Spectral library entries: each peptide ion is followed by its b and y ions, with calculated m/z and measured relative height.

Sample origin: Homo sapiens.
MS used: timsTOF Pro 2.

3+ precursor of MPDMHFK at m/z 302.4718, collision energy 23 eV
  281.644=76 = y4++
  294.181=100 = y2
  339.157=80 = y5++
  344.127=72 = b3
  431.240=79 = y3
  562.281=43 = y4
  677.308=85 = y5

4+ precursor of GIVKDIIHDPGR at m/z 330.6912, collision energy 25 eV
  291.143=78 = y5++
  329.193=100 = y3
  444.220=34 = y4
  496.282=42 = b9++
  513.303=39 = b5
  525.788=68 = y9++
  581.279=39 = y5
  626.387=4 = b6
  694.363=44 = y6
  807.447=25 = y7
  922.474=44 = y8

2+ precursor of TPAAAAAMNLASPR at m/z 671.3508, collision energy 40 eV
  270.145=48 = b3
  272.172=38 = y2
  341.182=50 = b4
  359.204=31 = y3
  412.219=49 = b5
  430.241=28 = y4
  483.256=32 = b6
  543.325=30 = y5
  554.293=21 = b7
  657.368=41 = y6
  685.334=29 = b8
  788.408=46 = y7
  799.377=22 = b9
  859.445=100 = y8
  912.461=45 = b10
  930.483=80 = y9
  1001.520=18 = y10
  1072.557=44 = y11
  1143.594=40 = y12

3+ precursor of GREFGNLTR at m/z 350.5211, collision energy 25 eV
  276.167=44 = y2
  343.172=100 = b3
  389.251=59 = y3
  438.222=6 = b8++
  490.241=89 = b4
  503.294=29 = y4
  547.262=66 = b5
  661.305=26 = b6
  774.389=48 = b7

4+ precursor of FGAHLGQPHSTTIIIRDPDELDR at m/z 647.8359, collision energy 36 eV
  276.134=31 = b3
  290.146=12 = y2
  403.230=20 = y3
  404.709=33 = b8++
  413.193=51 = b4
  473.238=51 = b9++
  508.244=29 = y8++
  516.754=29 = b10++
  526.277=11 = b5
  532.273=86 = y4
  564.786=44 = y9++
  567.278=24 = b11++
  583.299=19 = b6
  621.328=26 = y10++
  647.299=42 = y5
  674.344=36 = b13++
  677.870=71 = y11++
  711.357=27 = b7
  728.394=62 = y12++
  730.886=42 = b14++
  744.352=86 = y6
  778.918=50 = y13++
  808.410=58 = b8
  822.434=100 = y14++
  859.379=20 = y7
  865.478=15 = b16++
  890.963=77 = y15++
  939.489=78 = y16++
  945.469=43 = b9
  1032.029=49 = y18++
  1032.501=34 = b10
  1088.572=54 = y19++